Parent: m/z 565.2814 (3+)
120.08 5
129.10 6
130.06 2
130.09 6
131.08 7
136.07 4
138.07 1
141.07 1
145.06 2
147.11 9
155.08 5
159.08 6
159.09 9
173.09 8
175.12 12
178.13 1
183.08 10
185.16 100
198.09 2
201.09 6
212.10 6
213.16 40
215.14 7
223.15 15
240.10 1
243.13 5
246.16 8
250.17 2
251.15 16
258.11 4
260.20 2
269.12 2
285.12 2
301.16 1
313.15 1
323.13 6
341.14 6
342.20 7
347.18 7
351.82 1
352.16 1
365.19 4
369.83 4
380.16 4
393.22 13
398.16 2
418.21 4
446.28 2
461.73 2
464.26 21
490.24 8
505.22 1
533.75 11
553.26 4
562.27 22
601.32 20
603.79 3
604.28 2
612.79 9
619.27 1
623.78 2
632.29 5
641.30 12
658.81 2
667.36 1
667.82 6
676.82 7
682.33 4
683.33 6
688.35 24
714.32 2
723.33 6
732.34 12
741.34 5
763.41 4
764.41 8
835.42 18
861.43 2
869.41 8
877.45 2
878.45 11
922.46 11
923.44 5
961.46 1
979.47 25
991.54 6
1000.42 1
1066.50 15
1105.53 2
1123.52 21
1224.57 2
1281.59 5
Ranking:
- VIEAGTGSGSFSHAFAR: 99%
Theoretical neutral mass: 1692.8220 Da | Matched intensity: 72% | Backbone bonds with an ion: 15 of 16 | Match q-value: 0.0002 | Protein match: tRNA (adenine(58)-N(1))-methyltransferase catalytic subunit TRM61 (GCD14, P46959) | Position in protein: 114-130 | Species: Saccharomyces cerevisiae | Measured neutral mass: 1692.822 Da
Peaks accounted for: y1 (175.12); y2 (246.16); y3 (393.22); y4 (464.26); y5 (601.32); y5++ (301.16); y6 (688.35); y7 (835.42); y7++ (418.21); y8 (922.46); y8++ (461.73); y9 (979.47); y9++ (490.24); y10 (1066.50); y10++ (533.75); y11 (1123.52); y11++ (562.27); y12 (1224.57); y12++ (612.79); y13 (1281.59); y13++ (641.30); y14++ (676.82); y15++ (741.34); b2 (213.16); b3 (342.20); y9-H2O (961.46); y11-H2O (1105.53); y11-H2O++ (553.26); y12-H2O++ (603.79); y12-NH3++ (604.28); y13-H2O++ (632.29); y14-H2O++ (667.82); y15-H2O++ (732.34); a2 (185.16); int GT-CO (131.08); int GT-H2O (141.07); int GS (145.06); int GT (159.08); int EA-CO (173.09); int EA-H2O (183.08); int EA (201.09); int IE-CO (215.14); int EAG-H2O (240.10); int IE (243.13); int EAG (258.11); immonium F (120.08)

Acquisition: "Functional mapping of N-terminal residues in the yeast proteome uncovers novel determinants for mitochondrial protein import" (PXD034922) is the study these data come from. The sample was prepared from Saccharomyces cerevisiae. Conditions of this sample: strain: BY4741; material: cells; genotype: ARD1-protein A tagged; treatment: bait Ard1p (NatA); extract: IgG affinity purification of translating ribosomes (sel-TRAP). Digestion enzyme: trypsin. Spectra were acquired by HCD fragmentation; the instrument was Q Exactive.